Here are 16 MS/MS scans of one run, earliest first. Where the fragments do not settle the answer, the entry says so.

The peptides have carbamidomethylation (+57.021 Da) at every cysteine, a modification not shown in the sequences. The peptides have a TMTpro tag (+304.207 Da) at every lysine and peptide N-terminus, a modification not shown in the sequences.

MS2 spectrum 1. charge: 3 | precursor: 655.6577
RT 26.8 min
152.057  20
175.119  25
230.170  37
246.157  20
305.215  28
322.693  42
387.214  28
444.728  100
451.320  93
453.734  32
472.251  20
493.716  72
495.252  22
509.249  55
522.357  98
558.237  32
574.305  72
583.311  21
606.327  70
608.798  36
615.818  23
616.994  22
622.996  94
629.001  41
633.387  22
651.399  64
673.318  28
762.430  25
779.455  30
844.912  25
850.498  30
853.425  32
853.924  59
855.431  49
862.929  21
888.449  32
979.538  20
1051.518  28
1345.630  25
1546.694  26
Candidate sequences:
#1 RNS(+79.97)EDEAQEAK: 99%
Monoisotopic mass: 1963.9497 Da; Backbone bonds with an ion: 6 of 10; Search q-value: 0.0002; Protein: NBAS subunit of NRZ tethering complex (NBAS, A2RRP1)
What each peak is: 451.32: y(1), 522.36: y(2), 651.40: y(3), 779.46: y(4), 850.50: y(5), 979.54: y(6), 493.72: b(5)(2+), 558.24: b(6)(2+), 633.39: y(3)-H2O, 762.43: y(4)-NH3, 322.69: b(3)-H3PO4(2+), 387.21: b(4)-H3PO4(2+), 888.45: b(5)-H3PO4, 444.73: b(5)-H3PO4(2+), 509.25: b(6)-H3PO4(2+), 608.80: b(8)-H3PO4(2+), 1345.63: b(9)-H3PO4, 673.32: b(9)-H3PO4(2+), 623.00: parent-H3PO4(3+), 305.22: cleaved tag

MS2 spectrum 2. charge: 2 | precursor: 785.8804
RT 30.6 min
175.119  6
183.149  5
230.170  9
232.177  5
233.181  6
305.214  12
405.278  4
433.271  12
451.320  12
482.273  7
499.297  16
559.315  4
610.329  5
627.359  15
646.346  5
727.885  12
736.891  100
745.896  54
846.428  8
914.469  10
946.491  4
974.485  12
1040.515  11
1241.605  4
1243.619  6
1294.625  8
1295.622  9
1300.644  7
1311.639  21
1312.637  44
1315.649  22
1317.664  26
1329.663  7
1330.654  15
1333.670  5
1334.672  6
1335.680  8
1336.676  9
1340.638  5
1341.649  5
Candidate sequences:
#1 QGS(+79.97)SAEQPLGGR: 98%
Monoisotopic mass: 1569.7473 Da; Backbone bonds with an ion: 5 of 11; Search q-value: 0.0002; Protein: Tensin-3 (TNS3, Q68CZ2)
What each peak is: 175.12: y(1), 499.30: y(5), 627.36: y(6), 914.47: y(9), 433.27: b(1), 482.27: y(5)-NH3, 610.33: y(6)-NH3, 1040.52: y(11)-H3PO4, 559.32: b(3)-H3PO4, 646.35: b(4)-H3PO4, 846.43: b(6)-H3PO4, 974.49: b(7)-H3PO4, 405.28: a(1), 736.89: parent-H3PO4(2+), 305.21: cleaved tag

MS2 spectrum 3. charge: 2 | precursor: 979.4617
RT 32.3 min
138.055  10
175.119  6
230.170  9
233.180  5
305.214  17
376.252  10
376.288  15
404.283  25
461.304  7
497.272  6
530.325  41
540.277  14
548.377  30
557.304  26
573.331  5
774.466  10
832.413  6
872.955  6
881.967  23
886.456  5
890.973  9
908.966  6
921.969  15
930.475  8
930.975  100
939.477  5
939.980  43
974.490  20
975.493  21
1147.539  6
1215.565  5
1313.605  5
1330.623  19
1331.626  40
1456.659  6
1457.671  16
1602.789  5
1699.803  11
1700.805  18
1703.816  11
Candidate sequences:
#1 VGS(+79.97)PSGDAASSTPPSTR: 90%
Monoisotopic mass: 1956.9115 Da; Backbone bonds with an ion: 7 of 16; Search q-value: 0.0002; Protein: DNA-directed DNA/RNA polymerase mu (POLM, Q9NP87)
What each peak is: 175.12: y(1), 557.30: y(5), 832.41: y(8), 974.49: y(10), 1330.62: y(14), 404.28: b(1), 461.30: b(2), 540.28: y(5)-NH3, 1215.57: y(13)-H2O, 1313.61: y(14)-NH3, 1456.66: y(16)-H3PO4, 530.33: b(3)-H3PO4, 886.46: b(7)-H3PO4, 376.29: a(1), 930.48: parent-H3PO4(2+), 305.21: cleaved tag, 975.49: y(10) isotope

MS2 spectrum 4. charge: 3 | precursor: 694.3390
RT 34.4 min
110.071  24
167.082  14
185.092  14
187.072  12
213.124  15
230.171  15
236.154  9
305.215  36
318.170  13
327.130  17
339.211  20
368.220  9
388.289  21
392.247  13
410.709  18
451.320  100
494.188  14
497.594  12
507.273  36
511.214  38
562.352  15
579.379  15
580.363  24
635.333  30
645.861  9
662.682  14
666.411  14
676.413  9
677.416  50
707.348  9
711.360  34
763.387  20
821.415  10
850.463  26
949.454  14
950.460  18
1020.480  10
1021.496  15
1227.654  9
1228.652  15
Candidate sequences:
#1 SDQQGEALDS(+79.97)SQK: 95%
Monoisotopic mass: 2079.9971 Da; Backbone bonds with an ion: 8 of 12; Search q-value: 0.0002; Protein: Leucine-rich repeat flightless-interacting protein 1 (LRRFIP1, Q32MZ4)
What each peak is: 451.32: y(1), 579.38: y(2), 666.41: y(3), 392.25: b(1), 507.27: b(2), 635.33: b(3), 763.39: b(4), 949.45: b(6), 562.35: y(2)-NH3, 368.22: y(4)-H3PO4(2+), 850.46: y(5)-H3PO4, 305.22: cleaved tag

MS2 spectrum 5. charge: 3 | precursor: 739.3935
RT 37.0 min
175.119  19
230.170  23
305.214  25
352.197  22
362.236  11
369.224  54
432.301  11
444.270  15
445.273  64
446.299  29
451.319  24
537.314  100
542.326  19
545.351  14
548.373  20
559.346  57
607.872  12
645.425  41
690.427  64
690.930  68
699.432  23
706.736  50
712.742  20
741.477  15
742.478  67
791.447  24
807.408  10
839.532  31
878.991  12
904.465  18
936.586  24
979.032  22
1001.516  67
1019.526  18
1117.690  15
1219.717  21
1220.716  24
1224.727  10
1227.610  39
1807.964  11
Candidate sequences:
#1 GPKPEPPGSGS(+79.97)PAPPR: 90%
#2 GPKPEPPGS(+79.97)GSPAPPR: 10%
The fragments leave the site open.
Monoisotopic mass: 2215.1648 Da; Backbone bonds with an ion: 7 of 15; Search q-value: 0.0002; Protein: G patch domain-containing protein 8 (GPATCH8, Q9UKJ3)
What each peak is for the first candidate: 175.12: y(1), 369.22: y(3), 537.31: y(5), 362.24: b(1), 446.30: b(3)(2+), 1117.69: b(5), 559.35: b(5)(2+), 607.87: b(6)(2+), 352.20: y(3)-NH3, 807.41: y(9)-H3PO4, 904.47: y(10)-H3PO4, 1001.52: y(11)-H3PO4, 1227.61: y(13)-H3PO4, 878.99: y(15)-H3PO4(2+), 791.45: b(11)-H3PO4(2+), 706.74: parent-H3PO4(3+), 305.21: cleaved tag

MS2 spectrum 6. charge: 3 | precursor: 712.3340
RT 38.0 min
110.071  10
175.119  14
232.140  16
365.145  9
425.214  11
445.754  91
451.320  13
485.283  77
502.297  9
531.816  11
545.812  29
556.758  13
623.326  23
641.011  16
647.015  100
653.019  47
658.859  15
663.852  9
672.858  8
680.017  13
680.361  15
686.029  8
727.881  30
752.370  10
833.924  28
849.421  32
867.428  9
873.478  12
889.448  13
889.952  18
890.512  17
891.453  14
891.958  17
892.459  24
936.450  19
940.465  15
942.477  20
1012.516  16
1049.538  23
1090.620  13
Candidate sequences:
#1 RVTNDISPES(+79.97)S(+79.97)PGVGR: 85%
#2 other: 15%
Monoisotopic mass: 2133.9782 Da; Backbone bonds with an ion: 7 of 15; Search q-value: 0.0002; Protein: Pericentriolar material 1 protein (PCM1, Q15154)
What each peak is: 175.12: y(1), 232.14: y(2), 485.28: y(5), 445.75: b(5)(2+), 502.30: b(6)(2+), 1090.62: b(7), 545.81: b(7)(2+), 658.86: b(9)(2+), 873.48: b(5)-NH3

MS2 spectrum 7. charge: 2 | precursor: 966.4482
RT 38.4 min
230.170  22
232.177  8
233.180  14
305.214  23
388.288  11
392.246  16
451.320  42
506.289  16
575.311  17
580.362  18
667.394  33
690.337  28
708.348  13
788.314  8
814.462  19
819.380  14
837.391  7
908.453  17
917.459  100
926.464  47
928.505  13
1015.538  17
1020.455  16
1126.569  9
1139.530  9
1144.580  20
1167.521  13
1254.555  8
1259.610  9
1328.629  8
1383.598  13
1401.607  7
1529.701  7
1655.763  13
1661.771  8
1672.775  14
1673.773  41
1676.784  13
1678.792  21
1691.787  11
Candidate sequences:
#1 SNS(+79.97)DESNFSEK: 99%
Monoisotopic mass: 1930.8807 Da; Backbone bonds with an ion: 10 of 10; Protein: B-cell lymphoma/leukemia 10 (BCL10, O95999)
What each peak is: 451.32: y(1), 580.36: y(2), 667.39: y(3), 814.46: y(4), 928.51: y(5), 1015.54: y(6), 1144.58: y(7), 1259.61: y(8), 392.25: b(1), 506.29: b(2), 788.31: b(4), 1126.57: y(7)-H2O, 1328.63: y(9)-H3PO4, 575.31: b(3)-H3PO4, 690.34: b(4)-H3PO4, 819.38: b(5)-H3PO4, 1020.46: b(7)-H3PO4, 1167.52: b(8)-H3PO4, 1254.56: b(9)-H3PO4, 1383.60: b(10)-H3PO4, 917.46: parent-H3PO4(2+), 305.21: cleaved tag

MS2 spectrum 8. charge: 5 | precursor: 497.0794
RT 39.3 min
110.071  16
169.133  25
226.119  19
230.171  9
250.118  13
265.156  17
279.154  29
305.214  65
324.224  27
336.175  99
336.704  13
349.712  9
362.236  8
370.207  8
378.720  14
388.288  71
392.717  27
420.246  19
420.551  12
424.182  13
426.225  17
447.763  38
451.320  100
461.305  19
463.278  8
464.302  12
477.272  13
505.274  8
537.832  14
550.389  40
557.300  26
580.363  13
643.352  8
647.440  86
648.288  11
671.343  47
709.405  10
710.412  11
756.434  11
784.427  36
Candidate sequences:
#1 DHNIPQES(+79.97)PKPVK: 99%
Monoisotopic mass: 2480.3610 Da; Backbone bonds with an ion: 7 of 12; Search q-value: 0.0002
What each peak is: 451.32: y(1), 550.39: y(2), 647.44: y(3), 324.22: y(3)(2+), 557.30: b(2), 279.15: b(2)(2+), 671.34: b(3), 336.18: b(3)(2+), 784.43: b(4), 392.72: b(4)(2+), 505.27: b(6)(2+), 643.35: a(3), 756.43: a(4), 226.12: int(PQ), 110.07: Imm-H, 305.21: cleaved tag

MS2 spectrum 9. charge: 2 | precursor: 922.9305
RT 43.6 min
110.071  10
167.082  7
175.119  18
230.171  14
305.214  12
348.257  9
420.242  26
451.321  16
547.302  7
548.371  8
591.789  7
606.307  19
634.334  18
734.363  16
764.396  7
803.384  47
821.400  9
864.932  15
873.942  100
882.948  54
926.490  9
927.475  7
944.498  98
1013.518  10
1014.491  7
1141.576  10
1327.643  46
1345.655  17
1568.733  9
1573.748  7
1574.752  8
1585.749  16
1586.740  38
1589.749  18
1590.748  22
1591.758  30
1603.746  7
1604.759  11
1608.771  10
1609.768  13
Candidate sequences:
#1 DGEQS(+79.97)PNVSLMQR: 99%
Monoisotopic mass: 1843.8460 Da; Backbone bonds with an ion: 7 of 12; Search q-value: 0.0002; Protein: DDB1- and CUL4-associated factor 6 (DCAF6, Q58WW2)
What each peak is: 175.12: y(1), 547.30: y(4), 634.33: y(5), 944.50: y(8), 420.24: b(1), 606.31: b(3), 734.36: b(4), 926.49: y(8)-H2O, 927.48: y(8)-NH3, 1013.52: y(9)-H3PO4, 1141.58: y(10)-H3PO4, 1327.64: y(12)-H3PO4, 803.38: b(5)-H3PO4, 873.94: parent-H3PO4(2+), 305.21: cleaved tag

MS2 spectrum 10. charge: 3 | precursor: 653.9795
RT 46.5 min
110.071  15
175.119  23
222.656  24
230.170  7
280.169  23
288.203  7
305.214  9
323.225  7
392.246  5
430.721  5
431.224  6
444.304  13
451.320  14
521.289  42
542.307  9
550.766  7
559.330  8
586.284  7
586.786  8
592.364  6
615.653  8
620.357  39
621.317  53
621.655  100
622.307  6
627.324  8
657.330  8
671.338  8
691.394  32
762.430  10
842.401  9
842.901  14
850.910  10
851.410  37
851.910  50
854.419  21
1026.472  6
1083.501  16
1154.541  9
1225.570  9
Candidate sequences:
#1 SEVAAGGGS(+79.97)WDDRLR: 99%
Monoisotopic mass: 1958.9172 Da; Backbone bonds with an ion: 10 of 14; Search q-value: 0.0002; Protein: Microtubule-associated protein 1S (MAP1S, Q66K74)
What each peak is: 175.12: y(1), 288.20: y(2), 444.30: y(3), 222.66: y(3)(2+), 559.33: y(4), 280.17: y(4)(2+), 430.72: y(6)(2+), 392.25: b(1), 521.29: b(2), 620.36: b(3), 691.39: b(4), 762.43: b(5), 542.31: y(4)-NH3, 657.33: y(5)-NH3, 550.77: y(10)-H3PO4(2+), 586.28: y(11)-H3PO4(2+), 671.34: y(13)-H3PO4(2+), 592.36: a(3), 621.32: parent-H3PO4(3+), 305.21: cleaved tag, 431.22: y(6)(2+) isotope, 586.79: y(11)-H3PO4(2+) isotope, 621.66: parent-H3PO4(3+) isotope

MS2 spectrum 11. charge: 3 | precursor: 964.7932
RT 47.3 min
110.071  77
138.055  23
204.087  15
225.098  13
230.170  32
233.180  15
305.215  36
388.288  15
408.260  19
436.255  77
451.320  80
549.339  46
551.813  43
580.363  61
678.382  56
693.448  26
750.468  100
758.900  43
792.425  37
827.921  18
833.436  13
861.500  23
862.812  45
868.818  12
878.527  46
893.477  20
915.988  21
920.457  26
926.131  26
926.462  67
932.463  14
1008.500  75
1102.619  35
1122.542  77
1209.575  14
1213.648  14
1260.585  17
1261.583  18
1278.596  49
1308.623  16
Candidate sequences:
#1 MLENTDNSS(+79.97)PSTEHSQGLEK: 95%
Monoisotopic mass: 2891.3505 Da; Backbone bonds with an ion: 15 of 19; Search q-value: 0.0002; Protein: Zinc finger CCCH-type antiviral protein 1-like (ZC3HAV1L, Q96H79)
What each peak is: 451.32: y(1), 580.36: y(2), 693.45: y(3), 750.47: y(4), 878.53: y(5), 1102.62: y(7), 551.81: y(7)(2+), 758.90: y(11)(2+), 436.26: b(1), 549.34: b(2), 678.38: b(3), 792.43: b(4), 893.48: b(5), 1008.50: b(6), 1122.54: b(7), 1209.58: b(8), 861.50: y(5)-NH3, 1213.65: y(8)-H2O, 1278.60: b(9)-H3PO4, 408.26: a(1), 225.10: int(HS), 110.07: Imm-H, 305.22: cleaved tag

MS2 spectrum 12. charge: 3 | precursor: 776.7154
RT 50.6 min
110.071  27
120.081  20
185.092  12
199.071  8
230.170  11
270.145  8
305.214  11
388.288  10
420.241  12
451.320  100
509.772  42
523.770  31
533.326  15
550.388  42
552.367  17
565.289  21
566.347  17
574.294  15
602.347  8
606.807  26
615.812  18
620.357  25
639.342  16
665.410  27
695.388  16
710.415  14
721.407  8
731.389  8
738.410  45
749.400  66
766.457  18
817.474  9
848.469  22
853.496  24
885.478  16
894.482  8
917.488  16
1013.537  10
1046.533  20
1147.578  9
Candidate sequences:
#1 DLSEVS(+79.97)ETTESTDVK: 98%
Monoisotopic mass: 2327.1278 Da; Backbone bonds with an ion: 10 of 14; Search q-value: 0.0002; Protein: N-alpha-acetyltransferase 10 (NAA10, P41227)
What each peak is: 451.32: y(1), 550.39: y(2), 665.41: y(3), 766.46: y(4), 853.50: y(5), 420.24: b(1), 533.33: b(2), 620.36: b(3), 749.40: b(4), 848.47: b(5), 602.35: b(3)-H2O, 731.39: b(4)-H2O, 917.49: b(6)-H3PO4, 1046.53: b(7)-H3PO4, 1147.58: b(8)-H3PO4, 721.41: a(4), 305.21: cleaved tag

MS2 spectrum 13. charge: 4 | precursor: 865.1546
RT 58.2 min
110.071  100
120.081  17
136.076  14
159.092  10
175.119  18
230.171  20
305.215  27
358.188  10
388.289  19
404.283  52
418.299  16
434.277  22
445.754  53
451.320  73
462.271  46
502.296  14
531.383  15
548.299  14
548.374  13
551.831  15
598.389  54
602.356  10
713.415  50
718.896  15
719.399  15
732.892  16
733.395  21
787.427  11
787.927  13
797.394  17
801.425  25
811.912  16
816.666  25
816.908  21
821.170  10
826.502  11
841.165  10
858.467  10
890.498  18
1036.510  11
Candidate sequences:
#1 RNTVDLVTTCHIHS(+79.97)S(+79.97)SDDEIDFK: 35%
#2 RNTVDLVTTCHIHS(+79.97)SS(+79.97)DDEIDFK: 30%
#3 RNTVDLVTTCHIHSS(+79.97)S(+79.97)DDEIDFK: 25%
The fragments leave the site open.
Protein: Serine/threonine-protein phosphatase 6 regulatory subunit 3 (PPP6R3, Q5H9R7)
What each peak is for the first candidate: 451.32: y(1), 598.39: y(2), 713.42: y(3), 826.50: y(4), 890.50: b(5), 445.75: b(5)(2+), 502.30: b(6)(2+), 551.83: b(7)(2+), 602.36: b(8)(2+), 732.89: b(10)(2+), 801.43: b(11)(2+), 110.07: Imm-H, 120.08: Imm-F, 305.22: cleaved tag, 733.40: b(10)(2+) isotope

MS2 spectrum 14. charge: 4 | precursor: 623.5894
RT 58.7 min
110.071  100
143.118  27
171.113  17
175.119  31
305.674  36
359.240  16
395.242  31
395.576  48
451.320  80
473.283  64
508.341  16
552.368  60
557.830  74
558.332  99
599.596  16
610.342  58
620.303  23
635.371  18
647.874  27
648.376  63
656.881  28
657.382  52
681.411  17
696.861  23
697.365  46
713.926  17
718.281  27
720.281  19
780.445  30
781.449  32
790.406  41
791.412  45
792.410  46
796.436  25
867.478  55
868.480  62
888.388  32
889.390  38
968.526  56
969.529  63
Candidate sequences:
#1 LREQTLS(+79.97)PTITSGLHNIAR: 85%
#2 LREQT(+79.97)LSPTITSGLHNIAR: 10%
The fragments leave the site open.
Monoisotopic mass: 2490.3280 Da; Backbone bonds with an ion: 7 of 18; Protein: Protein transport protein Sec31A (SEC31A, O94979)
What each peak is for the first candidate: 175.12: y(1), 359.24: y(3), 473.28: y(4), 610.34: y(5), 305.67: y(5)(2+), 780.45: y(7), 867.48: y(8), 968.53: y(9), 557.83: b(7)-H3PO4(2+), 656.88: b(9)-H3PO4(2+), 696.86: b(9)-H2O(2+), 110.07: Imm-H, 558.33: b(7)-H3PO4(2+) isotope, 969.53: y(9) isotope

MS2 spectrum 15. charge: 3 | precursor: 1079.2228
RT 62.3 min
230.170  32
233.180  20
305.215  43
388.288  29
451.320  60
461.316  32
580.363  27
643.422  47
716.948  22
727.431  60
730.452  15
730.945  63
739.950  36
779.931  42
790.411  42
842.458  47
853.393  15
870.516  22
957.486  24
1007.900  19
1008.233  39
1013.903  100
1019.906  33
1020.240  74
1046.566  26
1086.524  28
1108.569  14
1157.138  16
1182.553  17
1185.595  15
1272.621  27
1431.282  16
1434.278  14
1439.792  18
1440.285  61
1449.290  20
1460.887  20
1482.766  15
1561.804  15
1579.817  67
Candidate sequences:
#1 RLS(+79.97)SAS(+79.97)TGKPPLSVEDDFEK: 25%
#2 RLS(+79.97)SAST(+79.97)GKPPLSVEDDFEK: 25%
#3 RLSS(+79.97)AS(+79.97)TGKPPLSVEDDFEK: 15%
#4 RLSSAS(+79.97)T(+79.97)GKPPLSVEDDFEK: 15%
#5 other: 20%
The fragments leave the site open.
What each peak is for the first candidate: 451.32: y(1), 580.36: y(2), 727.43: y(3), 842.46: y(4), 957.49: y(5), 1086.52: y(6), 1185.60: y(7), 1272.62: y(8), 1482.77: y(10), 1579.82: y(11), 790.41: y(11)(2+), 461.32: b(1), 1561.80: y(11)-H2O, 643.42: b(3)-H3PO4, 730.45: b(4)-H3PO4, 779.93: b(9)-H3PO4(2+), 1046.57: parent-H3PO4(3+), 305.22: cleaved tag

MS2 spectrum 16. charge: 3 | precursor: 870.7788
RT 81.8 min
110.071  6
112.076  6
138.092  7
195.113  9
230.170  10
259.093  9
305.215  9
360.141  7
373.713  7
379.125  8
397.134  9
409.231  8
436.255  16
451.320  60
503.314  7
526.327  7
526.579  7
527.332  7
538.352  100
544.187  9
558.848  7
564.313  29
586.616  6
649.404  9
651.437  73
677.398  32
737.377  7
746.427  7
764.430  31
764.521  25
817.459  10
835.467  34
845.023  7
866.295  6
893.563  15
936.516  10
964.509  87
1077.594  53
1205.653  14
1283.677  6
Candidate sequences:
#1 MQLSAELQS(+79.97)DTEEILSK: 50%
#2 MQLSAELQSDT(+79.97)EEILSK: 50%
The fragments leave the site open.
Protein: U5 small nuclear ribonucleoprotein 200 kDa helicase (SNRNP200, O75643)
What each peak is for the first candidate: 451.32: y(1), 538.35: y(2), 651.44: y(3), 764.52: y(4), 893.56: y(5), 436.26: b(1), 564.31: b(2), 677.40: b(3), 764.43: b(4), 835.47: b(5), 964.51: b(6), 1077.59: b(7), 1205.65: b(8), 817.46: b(5)-H2O, 649.40: a(3), 936.52: a(6), 259.09: int(EE), 360.14: int(TEE), 305.22: cleaved tag

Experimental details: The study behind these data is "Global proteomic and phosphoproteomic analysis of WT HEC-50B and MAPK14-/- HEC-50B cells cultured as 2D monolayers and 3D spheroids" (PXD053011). Sample: Homo sapiens. Sample conditions: strain: HEC-50B; material: cells; time: 12 days culture; extract: phosphopeptides (Fe-NTA enrichment); mixed conditions: wild type and MAPK14 knockout, 2D monolayer and 3D spheroid; fraction: 4. Cleavage enzyme: trypsin. Spectra were recorded on Orbitrap Exploris 480 using HCD fragmentation.